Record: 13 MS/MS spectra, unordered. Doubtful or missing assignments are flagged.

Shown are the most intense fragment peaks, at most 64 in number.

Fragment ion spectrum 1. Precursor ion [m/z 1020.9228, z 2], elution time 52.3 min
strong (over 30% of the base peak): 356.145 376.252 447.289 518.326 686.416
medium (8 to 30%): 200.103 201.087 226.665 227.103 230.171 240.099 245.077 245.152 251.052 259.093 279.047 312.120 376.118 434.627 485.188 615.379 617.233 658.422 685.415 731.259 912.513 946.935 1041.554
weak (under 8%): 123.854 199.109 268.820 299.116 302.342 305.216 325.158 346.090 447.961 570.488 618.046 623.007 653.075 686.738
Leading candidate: (+304.21)-AAAPAPEEEMDEC(+45.99)EQA [high]
Error: -6.7 ppm | Neutral mass: 2039.831 Da
Matched peaks: internal PE-CO = 199.109, y2-H2O = 200.103, y2-NH3 = 201.087, internal PE = 227.103, internal DE = 245.077, internal EC(+45.99)-CO = 251.052, internal EE = 259.093, internal EC(+45.99) = 279.047, whole tag = 305.216, internal PEE = 356.145, internal EMD = 376.118, b1 = 376.252, b2 = 447.289, internal PEEE = 485.188, b3 = 518.326, b4 = 615.379, a5 = 658.422, b5 = 686.416, internal PEEEMD = 731.259, b7 = 912.513, b8 = 1041.554

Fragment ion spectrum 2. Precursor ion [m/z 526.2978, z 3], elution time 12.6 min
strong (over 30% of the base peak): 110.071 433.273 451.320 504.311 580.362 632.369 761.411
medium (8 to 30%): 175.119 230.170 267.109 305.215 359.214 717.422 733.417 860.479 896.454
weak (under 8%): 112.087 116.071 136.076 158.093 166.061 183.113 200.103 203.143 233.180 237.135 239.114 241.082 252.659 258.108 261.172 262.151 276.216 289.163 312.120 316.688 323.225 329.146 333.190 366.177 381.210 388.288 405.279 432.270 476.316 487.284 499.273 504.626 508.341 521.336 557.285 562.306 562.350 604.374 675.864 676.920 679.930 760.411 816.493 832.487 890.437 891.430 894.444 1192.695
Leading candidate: (+304.21)-QAQEVHEK(+304.21) [very high]
Error: -9.5 ppm | Neutral mass: 1575.872 Da
Matched peaks: Imm-H = 110.071, internal AQ = 200.103, internal VH = 237.135, internal HE-CO = 239.114, internal QE = 258.108, internal HE = 267.109, whole tag = 305.215, internal AQE = 329.146, y3++ = 359.214, internal EVH = 366.177, a1 = 405.279, b1 = 433.273, y1 = 451.320, a2 = 476.316, b2-NH3 = 487.284, b6++ = 499.273, b2 = 504.311, y2-H2O = 562.350, y2 = 580.362, a3 = 604.374, b3 = 632.369, y3 = 717.422, a4 = 733.417, b4 = 761.411, y4 = 816.493, a5 = 832.487, b5 = 860.479

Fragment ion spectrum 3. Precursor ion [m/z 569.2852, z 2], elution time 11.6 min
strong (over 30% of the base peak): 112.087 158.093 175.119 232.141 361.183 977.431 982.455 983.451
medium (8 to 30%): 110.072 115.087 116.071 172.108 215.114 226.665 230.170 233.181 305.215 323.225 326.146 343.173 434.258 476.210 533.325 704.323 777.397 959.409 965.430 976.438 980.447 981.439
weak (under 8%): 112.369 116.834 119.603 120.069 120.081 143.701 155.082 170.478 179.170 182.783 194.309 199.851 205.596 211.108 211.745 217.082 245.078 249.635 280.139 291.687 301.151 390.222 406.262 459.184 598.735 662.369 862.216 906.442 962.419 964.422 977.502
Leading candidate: (+304.21)-EVEDEGR [very high]
Error: -6.7 ppm | Neutral mass: 1136.556 Da
Matched peaks: Imm-R-NH3 = 112.087, y1-NH3 = 158.093, y1 = 175.119, y2-NH3 = 215.114, internal ED-CO = 217.082, y2 = 232.141, internal ED = 245.078, whole tag = 305.215, y3-H2O = 343.173, y3 = 361.183, a1 = 406.262, b1 = 434.258, y4-NH3 = 459.184, y4 = 476.210, b2 = 533.325, b3 = 662.369, y6 = 704.323, b4 = 777.397, b5 = 906.442

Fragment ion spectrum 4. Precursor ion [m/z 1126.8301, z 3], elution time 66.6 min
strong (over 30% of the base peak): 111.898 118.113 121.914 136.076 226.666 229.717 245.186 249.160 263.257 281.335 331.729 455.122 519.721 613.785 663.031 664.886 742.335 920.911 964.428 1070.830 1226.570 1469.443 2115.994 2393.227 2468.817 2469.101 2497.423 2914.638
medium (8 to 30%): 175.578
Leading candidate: (+304.21)-RQDEDYDEQVEESLQDEDDNDVYIL [low]
Neutral mass: 3377.468 Da
Matched peaks: Imm-Y = 136.076, y2 = 245.186, b7++ = 613.785, b9++ = 742.335, b12++ = 920.911, b13++ = 964.428, b7 = 1226.570

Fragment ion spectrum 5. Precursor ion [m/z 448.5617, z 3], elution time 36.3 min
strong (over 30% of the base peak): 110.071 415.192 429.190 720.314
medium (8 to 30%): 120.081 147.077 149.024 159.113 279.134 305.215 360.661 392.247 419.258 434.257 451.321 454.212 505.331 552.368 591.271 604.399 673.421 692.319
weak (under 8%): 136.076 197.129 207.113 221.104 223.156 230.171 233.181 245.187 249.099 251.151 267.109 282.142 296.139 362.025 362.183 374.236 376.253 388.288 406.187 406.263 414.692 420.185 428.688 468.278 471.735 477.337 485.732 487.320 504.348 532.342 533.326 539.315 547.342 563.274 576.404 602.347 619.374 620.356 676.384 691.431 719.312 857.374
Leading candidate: (+304.21)-C(+45.99)HEHIEIL [high]
Error: -4.9 ppm | Neutral mass: 1342.663 Da
Matched peaks: Imm-H = 110.071, internal HI-CO = 223.156, y2 = 245.187, internal HE-H2O = 249.099, internal HI = 251.151, internal HE = 267.109, b2++ = 296.139, whole tag = 305.215, b3++ = 360.661, b4-H2O++ = 420.185, b4++ = 429.190, b1 = 454.212, b5++ = 485.732, a2 = 563.274, b2 = 591.271, a3 = 692.319, b3 = 720.314, b4 = 857.374

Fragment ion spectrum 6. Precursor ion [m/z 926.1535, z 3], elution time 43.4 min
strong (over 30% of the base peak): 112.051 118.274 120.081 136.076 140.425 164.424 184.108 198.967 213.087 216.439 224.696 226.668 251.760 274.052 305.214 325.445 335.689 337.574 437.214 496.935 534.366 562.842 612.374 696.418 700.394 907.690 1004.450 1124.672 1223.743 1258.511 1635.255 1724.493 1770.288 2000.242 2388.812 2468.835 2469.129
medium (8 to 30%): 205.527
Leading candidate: (+304.21)-K(+304.21)MGQAVPAPTGAPPGGQPDYSAA [low]
Neutral mass: 2775.439 Da
Matched peaks: Imm-Y = 136.076, whole tag = 305.214, b5++ = 562.842, b6++ = 612.374, b8++ = 696.418, b5 = 1124.672, b6 = 1223.743

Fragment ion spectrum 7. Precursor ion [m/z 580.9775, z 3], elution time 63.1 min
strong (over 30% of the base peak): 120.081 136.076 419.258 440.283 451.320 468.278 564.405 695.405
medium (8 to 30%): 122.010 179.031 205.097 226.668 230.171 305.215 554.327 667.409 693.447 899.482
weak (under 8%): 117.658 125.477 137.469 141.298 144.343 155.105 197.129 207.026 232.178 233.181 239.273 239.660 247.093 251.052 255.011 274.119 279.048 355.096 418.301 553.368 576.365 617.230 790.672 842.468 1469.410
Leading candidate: (+304.21)-NYLFGC(+45.99)ELK(+304.21) [very high]
Error: -7.4 ppm | Neutral mass: 1739.911 Da
Matched peaks: Imm-F = 120.081, Imm-Y = 136.076, internal GC(+45.99)-CO = 179.031, internal FG = 205.097, internal GC(+45.99) = 207.026, internal C(+45.99)E-CO = 251.052, internal C(+45.99)E = 279.048, whole tag = 305.215, b1 = 419.258, y1 = 451.320, a2 = 554.327, y2 = 564.405, a3 = 667.409, y3 = 693.447, b3 = 695.405, b4 = 842.468

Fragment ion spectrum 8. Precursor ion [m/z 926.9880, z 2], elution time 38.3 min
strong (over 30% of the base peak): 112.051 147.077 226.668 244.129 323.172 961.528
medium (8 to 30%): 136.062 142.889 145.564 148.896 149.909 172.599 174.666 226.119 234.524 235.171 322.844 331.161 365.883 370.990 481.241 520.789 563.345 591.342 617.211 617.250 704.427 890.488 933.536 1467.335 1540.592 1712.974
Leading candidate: (+304.21)-TGQLEGAPAPGPAASPQ [high]
Error: -2.0 ppm | Neutral mass: 1851.961 Da
Matched peaks: y1 = 147.077, y2-H2O = 226.119, y2 = 244.129, internal PAPG = 323.172, y3 = 331.161, internal PGPAAS = 481.241, a3 = 563.345, b3 = 591.342, b4 = 704.427, b6 = 890.488, a7 = 933.536, b7 = 961.528

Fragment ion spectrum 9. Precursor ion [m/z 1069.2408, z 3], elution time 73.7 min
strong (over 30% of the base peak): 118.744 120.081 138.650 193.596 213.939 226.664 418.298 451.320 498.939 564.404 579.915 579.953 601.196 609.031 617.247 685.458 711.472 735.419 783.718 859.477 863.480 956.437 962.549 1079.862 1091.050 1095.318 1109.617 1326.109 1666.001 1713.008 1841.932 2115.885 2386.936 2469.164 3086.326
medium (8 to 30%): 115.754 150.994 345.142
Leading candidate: (+304.21)-LTTDQVFPYPSVLNEEQTQFLK(+304.21) [high]
Error: -6.2 ppm | Neutral mass: 3204.701 Da
Matched peaks: Imm-F = 120.081, internal TDQ = 345.142, b1 = 418.298, y1 = 451.320, y2 = 564.404, y3 = 711.472, b4 = 735.419, b5 = 863.480, b6 = 962.549, b7 = 1109.617

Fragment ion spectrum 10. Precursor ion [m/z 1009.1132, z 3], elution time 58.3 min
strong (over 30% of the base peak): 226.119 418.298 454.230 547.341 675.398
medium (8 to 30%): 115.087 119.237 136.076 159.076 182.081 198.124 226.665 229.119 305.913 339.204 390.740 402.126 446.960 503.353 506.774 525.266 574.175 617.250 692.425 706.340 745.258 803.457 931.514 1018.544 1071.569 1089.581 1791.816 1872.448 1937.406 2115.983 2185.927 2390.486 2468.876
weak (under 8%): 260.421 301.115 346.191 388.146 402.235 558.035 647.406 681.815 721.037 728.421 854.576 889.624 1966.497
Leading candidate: (+304.21)-LEQQQSAGGDAEGGGDDGDEVPQIDAY [high]
Error: -7.1 ppm | Neutral mass: 3024.318 Da
Matched peaks: Imm-Y = 136.076, y1 = 182.081, internal AGGD = 301.115, internal PQI = 339.204, b1 = 418.298, internal EVPQ = 454.230, internal PQIDA = 525.266, b2 = 547.341, a3 = 647.406, b3 = 675.398, y6 = 706.340, b4 = 803.457, b5 = 931.514, b6 = 1018.544, b7-H2O = 1071.569, b7 = 1089.581

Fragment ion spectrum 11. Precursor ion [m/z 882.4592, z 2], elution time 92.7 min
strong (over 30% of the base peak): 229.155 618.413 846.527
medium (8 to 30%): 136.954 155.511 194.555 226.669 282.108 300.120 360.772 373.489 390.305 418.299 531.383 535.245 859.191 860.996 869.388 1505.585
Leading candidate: (+304.21)-IISLDPSDC(+45.99)LQPL [high]
Error: -7.4 ppm | Neutral mass: 1762.904 Da
Matched peaks: y2 = 229.155, internal DPS-H2O = 282.108, internal DPS = 300.120, a1 = 390.305, b1 = 418.299, b2 = 531.383, b3 = 618.413, b5 = 846.527

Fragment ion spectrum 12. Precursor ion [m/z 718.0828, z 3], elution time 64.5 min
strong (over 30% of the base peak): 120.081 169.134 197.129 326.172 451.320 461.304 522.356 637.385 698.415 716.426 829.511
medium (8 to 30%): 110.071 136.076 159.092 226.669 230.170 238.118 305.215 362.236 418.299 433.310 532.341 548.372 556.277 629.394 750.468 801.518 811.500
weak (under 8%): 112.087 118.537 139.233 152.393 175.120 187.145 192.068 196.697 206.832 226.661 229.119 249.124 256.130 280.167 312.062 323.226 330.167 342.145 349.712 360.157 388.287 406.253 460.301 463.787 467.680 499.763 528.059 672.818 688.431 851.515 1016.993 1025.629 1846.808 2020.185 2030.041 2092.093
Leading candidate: (+304.21)-GVPASLPVEFTIDAK(+304.21) [very high]
Error: -7.9 ppm | Neutral mass: 2151.227 Da
Matched peaks: Imm-F = 120.081, internal VP-CO = 169.134, internal VP = 197.129, internal VE = 229.119, internal PAS-H2O = 238.118, internal FT = 249.124, internal PAS = 256.130, whole tag = 305.215, internal PVE = 326.172, internal TID = 330.167, b1 = 362.236, a2 = 433.310, y1 = 451.320, b2 = 461.304, y2 = 522.356, b4 = 629.394, y3 = 637.385, a5 = 688.431, b5-H2O = 698.415, b5 = 716.426, y4 = 750.468, a6 = 801.518, b6-H2O = 811.500, b6 = 829.511, y5 = 851.515, b8 = 1025.629

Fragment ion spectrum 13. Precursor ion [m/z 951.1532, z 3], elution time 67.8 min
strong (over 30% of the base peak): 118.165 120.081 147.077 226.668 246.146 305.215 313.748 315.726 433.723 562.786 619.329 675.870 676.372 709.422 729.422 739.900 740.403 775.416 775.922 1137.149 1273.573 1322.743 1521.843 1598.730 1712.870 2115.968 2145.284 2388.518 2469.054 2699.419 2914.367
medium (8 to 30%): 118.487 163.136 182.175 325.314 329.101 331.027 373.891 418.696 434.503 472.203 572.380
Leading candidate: (+304.21)-RGDESQFLLQAPGSTELEELTVQ [high]
Error: -6.8 ppm | Neutral mass: 2850.438 Da
Matched peaks: Imm-F = 120.081, y1 = 147.077, y2 = 246.146, whole tag = 305.215, internal PGSTE = 472.203, b7++ = 562.786, b8++ = 619.329, b9++ = 675.870, b9++ iso1 = 676.372, b10++ = 739.900, b10++ iso1 = 740.403, b11++ = 775.416, b11++ iso1 = 775.922

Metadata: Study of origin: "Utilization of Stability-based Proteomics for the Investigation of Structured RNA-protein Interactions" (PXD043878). Taxonomy: Homo sapiens. Sample conditions: strain: LNCaP; material: nuclear lysate. Digestion protease: trypsin. Instrument used: Orbitrap Exploris 480. Fragmentation used: HCD.